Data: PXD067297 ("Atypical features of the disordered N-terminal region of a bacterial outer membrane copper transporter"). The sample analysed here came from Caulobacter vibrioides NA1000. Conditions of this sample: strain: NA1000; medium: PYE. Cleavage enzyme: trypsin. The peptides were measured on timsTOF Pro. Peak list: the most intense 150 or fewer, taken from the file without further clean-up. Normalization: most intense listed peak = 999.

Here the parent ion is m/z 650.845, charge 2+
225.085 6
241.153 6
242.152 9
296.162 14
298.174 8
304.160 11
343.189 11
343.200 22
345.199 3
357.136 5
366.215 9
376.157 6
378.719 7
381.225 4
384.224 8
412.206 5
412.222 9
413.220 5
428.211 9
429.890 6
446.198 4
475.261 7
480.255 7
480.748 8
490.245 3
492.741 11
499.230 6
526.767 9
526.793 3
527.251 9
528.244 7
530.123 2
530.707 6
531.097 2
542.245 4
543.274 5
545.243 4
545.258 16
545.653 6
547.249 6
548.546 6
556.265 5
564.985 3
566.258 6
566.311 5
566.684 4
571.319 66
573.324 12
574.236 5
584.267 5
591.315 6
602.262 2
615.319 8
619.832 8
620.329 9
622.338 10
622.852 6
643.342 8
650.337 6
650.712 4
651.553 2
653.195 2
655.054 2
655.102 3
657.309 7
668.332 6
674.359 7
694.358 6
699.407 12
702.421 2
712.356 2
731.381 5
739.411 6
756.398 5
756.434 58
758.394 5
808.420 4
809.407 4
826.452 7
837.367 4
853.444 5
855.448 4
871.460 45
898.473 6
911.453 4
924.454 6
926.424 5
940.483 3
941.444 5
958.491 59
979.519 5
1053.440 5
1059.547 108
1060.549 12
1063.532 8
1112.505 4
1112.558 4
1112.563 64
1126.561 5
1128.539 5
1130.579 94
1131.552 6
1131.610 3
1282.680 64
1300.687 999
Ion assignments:
304.160,y2 +ER
571.319,y5 +PAV
699.407,y6 +K
756.434,y7 +G
378.719,y7²⁺
871.460,y8 +N[Deamidated]
958.491,y9 +S
1059.547,y10 +T
1130.579,y11 +A
622.338,y12²⁺ +I
242.152,b3 +GIA
343.200,b4 +T
545.258,b6 +SN[Deamidated]
898.473,b10
1126.561,b12 +VE
739.411,y7-NH3
853.444,y8-H2O
940.483,y9-H2O
1112.563,y11-H2O
412.222,b5-H2O
527.251,b6-H2O
584.267,b7-H2O
712.356,b8-H2O
809.407,b9-H2O
979.519,b11-H2O
1300.687,p
1060.549,y10+i
Assignment: GIATSN[Deamidated]GKPAVER, probability 0.99
Modifications: deamidation on N6
Elemental formula: C54H93N17O20
Theoretical neutral mass: 1299.6783 Da
Intensity explained: 77%
Bonds covered: 11 of 12
From protein: Phosphatase/phosphohexomutase family protein (CCNA_02181, A0A0H3C8E9)
Protein's organism: Caulobacter vibrioides
Observed mass: 1299.675 Da